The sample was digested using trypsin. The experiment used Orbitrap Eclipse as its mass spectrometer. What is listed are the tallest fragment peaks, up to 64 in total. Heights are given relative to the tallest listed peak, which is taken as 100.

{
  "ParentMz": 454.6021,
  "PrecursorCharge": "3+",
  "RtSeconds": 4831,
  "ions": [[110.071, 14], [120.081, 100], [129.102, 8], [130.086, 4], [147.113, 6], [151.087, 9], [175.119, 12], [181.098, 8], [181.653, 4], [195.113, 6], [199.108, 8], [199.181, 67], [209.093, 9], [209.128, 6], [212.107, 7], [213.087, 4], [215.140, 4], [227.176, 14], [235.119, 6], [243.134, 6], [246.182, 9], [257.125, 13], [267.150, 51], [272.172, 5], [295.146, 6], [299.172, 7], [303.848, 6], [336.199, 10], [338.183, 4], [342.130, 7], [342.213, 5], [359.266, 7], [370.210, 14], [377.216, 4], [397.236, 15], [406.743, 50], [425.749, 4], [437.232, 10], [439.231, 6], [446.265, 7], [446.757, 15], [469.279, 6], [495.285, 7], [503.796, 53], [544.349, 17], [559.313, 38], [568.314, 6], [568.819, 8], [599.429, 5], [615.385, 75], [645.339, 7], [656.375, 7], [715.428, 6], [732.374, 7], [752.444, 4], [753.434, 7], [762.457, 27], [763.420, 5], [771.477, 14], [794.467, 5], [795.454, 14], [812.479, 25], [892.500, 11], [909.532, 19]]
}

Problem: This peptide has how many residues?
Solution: 12 residues in total.

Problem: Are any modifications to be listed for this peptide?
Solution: No, none to report.

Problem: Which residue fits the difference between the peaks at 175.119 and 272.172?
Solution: Gap of 97.053 observed, consistent with residue mass 97.053 for proline (P).

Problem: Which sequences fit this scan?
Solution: LIEPPPSLSRPR
Confidence: 0.99
Other contenders: nothing close

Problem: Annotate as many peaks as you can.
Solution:
y1 +R 175.119
y2 +P 272.172
y6 715.428
y7 +P 812.479
y7²⁺ 406.743
y8 +P 909.532
y9²⁺ +P 503.796
y9³⁺ 336.199
y10²⁺ +E 568.314
b2 +LI 227.176
y7-H2O 794.467
y7-NH3 795.454
y8-NH3 892.500
y8-H2O²⁺ 446.265
y8-NH3²⁺ 446.757
y9-NH3²⁺ 495.285
y10-H2O²⁺ 559.313
a2 199.181
Likely also present: FFAGQLVK (2+, m/z 455.26): y1 147.113, y2 246.182, b2 295.146, y3 359.266, y5 544.349, y6 615.385, y7 762.457, b7 763.420